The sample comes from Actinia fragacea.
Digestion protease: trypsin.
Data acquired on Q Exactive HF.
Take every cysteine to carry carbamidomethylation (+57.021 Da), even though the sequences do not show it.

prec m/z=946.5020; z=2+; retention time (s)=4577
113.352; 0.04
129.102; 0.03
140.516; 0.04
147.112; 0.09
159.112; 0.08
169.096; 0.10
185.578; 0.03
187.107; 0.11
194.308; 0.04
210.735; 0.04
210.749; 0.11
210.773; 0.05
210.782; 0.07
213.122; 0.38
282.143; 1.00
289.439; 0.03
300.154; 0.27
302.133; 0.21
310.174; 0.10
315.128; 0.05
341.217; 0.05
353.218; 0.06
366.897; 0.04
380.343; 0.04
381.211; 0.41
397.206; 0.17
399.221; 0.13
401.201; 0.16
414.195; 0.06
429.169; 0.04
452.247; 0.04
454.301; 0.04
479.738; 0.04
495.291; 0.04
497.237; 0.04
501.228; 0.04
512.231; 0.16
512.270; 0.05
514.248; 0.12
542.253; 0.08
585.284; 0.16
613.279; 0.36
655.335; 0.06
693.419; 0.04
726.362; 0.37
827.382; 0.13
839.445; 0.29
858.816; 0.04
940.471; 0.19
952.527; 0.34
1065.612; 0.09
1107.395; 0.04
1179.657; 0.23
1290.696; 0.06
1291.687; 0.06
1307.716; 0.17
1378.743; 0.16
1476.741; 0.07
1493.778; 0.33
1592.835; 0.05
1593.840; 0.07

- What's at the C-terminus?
  It is lysine (K).

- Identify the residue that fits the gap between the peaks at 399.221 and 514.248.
  The interval measures 115.027 and matches aspartate (D), residue mass 115.027.

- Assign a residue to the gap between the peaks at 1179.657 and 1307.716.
  Delta = 128.059; match: glutamine (Q) (residue mass 128.059).

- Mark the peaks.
  147.112 (y1 +K) | 310.174 (y2 +Y) | 397.206 (y3 +S) | 512.231 (y4 +D) | 613.279 (y5 +T) | 726.362 (y6 +L) | 839.445 (y7 +L) | 952.527 (y8 +L) | 1065.612 (y9 +I) | 1179.657 (y10 +N) | 1307.716 (y11 +Q) | 1378.743 (y12 +A) | 1493.778 (y13 +D) | 1592.835 (y14 +V) | 213.122 (b2 +(+42.01)-AV) | 300.154 (b3 +S) | 399.221 (b4 +V) | 514.248 (b5 +D) | 585.284 (b6 +A) | 827.382 (b8 +QN) | 940.471 (b9 +I) | 129.102 (y1-H2O) | 1290.696 (y11-NH3) | 1476.741 (y13-NH3) | 282.143 (b3-H2O) | 381.211 (b4-H2O) | 159.112 (VS-CO internal) | 169.096 (VS-H2O internal) | 187.107 (VS internal) | 302.133 (SVD internal) | 315.128 (DAQ internal) | 341.217 (NIL internal) | 401.201 (VSVD internal) | 414.195 (VDAQ internal) | 429.169 (DAQN internal) | 454.301 (NILL internal) | 1593.840 (y14 M+1)

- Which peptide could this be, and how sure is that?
  (+42.01)-AVSVDAQNILLLTDSYK (0.99)

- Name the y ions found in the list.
  y1, y2, y3, y4, y5, y6, y7, y8, y9, y10, y11, y12, y13 and y14.

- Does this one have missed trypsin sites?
  No.

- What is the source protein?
  Nicotinamide phosphoribosyltransferase (LOC116308254, A0A6P8J4D9, Actinia tenebrosa), residues 2 to 18.

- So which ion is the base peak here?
  The ion at m/z 282.143 is b3-H2O, corresponding to the first 3 residues (AVS), charge 1+ after loss of water.